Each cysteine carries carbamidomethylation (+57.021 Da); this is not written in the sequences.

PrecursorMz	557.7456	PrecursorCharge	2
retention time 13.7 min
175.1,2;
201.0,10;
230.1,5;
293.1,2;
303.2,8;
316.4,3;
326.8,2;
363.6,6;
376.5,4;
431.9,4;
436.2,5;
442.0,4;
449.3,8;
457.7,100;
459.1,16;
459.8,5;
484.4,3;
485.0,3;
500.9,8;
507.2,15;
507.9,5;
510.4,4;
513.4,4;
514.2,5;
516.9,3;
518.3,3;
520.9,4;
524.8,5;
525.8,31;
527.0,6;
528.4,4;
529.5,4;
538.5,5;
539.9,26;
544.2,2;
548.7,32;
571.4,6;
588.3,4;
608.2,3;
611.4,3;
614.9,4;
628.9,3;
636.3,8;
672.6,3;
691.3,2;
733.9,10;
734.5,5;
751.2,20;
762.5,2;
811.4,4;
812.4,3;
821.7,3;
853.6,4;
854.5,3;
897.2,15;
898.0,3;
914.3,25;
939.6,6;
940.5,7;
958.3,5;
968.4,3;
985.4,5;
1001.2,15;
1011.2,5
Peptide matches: {"ISYDEAM[Oxidation]NR": "99%"}
Chemical formula: C45H71N13O18S; Calculated mass: 1113.4761 Da; Matched intensity: 48%; Backbone bonds with an ion: 7 of 8; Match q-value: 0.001; Taxon: Trichococcus patagoniensis; Observed mass: 1113.477 Da; Order not shown by the fragments: M7-N8
Labelled peaks: 457.7 [y7++], 548.7 [precursor-H2O++], 914.3 [y7], 751.2 [y6], 1001.2 [y8], 897.2 [y7-NH3], 507.2 [y4], 201.0 [b2], 636.3 [y5], 940.5 [b8], 436.2 [y3], 608.2 [b5], 175.1 [y1]

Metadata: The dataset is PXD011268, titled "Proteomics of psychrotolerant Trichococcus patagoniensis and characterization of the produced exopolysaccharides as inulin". Source organism: Trichococcus patagoniensis. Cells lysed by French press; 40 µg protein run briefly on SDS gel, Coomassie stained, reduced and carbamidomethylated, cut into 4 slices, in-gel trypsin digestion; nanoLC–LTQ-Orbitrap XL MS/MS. Experimental condition: strain: DSM 18806T; material: cells; treatment: growth at 0 °C; extract: French press lysate, in-gel tryptic digest; fraction: gel slice b. The sample was digested using trypsin. MS/MS fragmentation: CID. Fragment m/z values are accurate only to about 0.5.